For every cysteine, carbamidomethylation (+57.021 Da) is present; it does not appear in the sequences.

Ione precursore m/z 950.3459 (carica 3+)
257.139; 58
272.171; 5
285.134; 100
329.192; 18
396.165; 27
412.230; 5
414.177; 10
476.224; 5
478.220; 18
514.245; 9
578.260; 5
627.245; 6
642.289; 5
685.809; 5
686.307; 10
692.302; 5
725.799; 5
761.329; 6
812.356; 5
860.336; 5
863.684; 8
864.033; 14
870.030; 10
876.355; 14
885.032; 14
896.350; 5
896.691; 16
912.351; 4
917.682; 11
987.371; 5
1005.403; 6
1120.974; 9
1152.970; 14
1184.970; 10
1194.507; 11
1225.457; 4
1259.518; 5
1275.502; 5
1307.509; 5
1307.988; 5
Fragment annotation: b2 285.13, a2 257.14, b3-H2O 396.17, b9-H3PO4^2 478.22, y3 329.19, y8-H3PO4 876.36, parent-H3PO4^3 917.68, b3 414.18, y7-H3PO4 761.33, b11^2 627.25, y6 692.30, y24-H3PO4^2 1307.51, b11-H3PO4^2 578.26, y4 476.22, y4-CH4SO 412.23, b13-H3PO4^2 642.29, y2 272.17, b14-H3PO4^2 685.81
Match: HFESTGRAS[Phospho]AEGASMM[Oxidation]EDS[Phospho]SEM[Oxidation]GPR
Certainty: outside chance, 35%
Runners-up: HFESTGRAS[Phospho]AEGASM[Oxidation]MEDS[Phospho]SEM[Oxidation]GPR - outside chance, 30%; HFES[Phospho]TGRASAEGASM[Oxidation]MEDS[Phospho]SEM[Oxidation]GPR - outside chance, 25%; HFEST[Phospho]GRASAEGASM[Oxidation]MEDS[Phospho]SEM[Oxidation]GPR - outside chance, 5%

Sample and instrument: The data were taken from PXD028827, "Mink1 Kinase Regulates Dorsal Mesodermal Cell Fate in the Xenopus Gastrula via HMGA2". Sample source (organism): Xenopus tropicalis. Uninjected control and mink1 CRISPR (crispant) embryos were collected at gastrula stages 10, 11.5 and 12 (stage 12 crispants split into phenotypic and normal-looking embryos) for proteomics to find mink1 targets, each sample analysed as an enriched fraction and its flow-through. Experimental condition: material: whole embryo lysate, soluble fraction; genotype: mink1 crispant; treatment: Cas9 with mink1 sgRNA injection; time: stage 11.5. Mass spectrometer: LTQ Orbitrap Elite.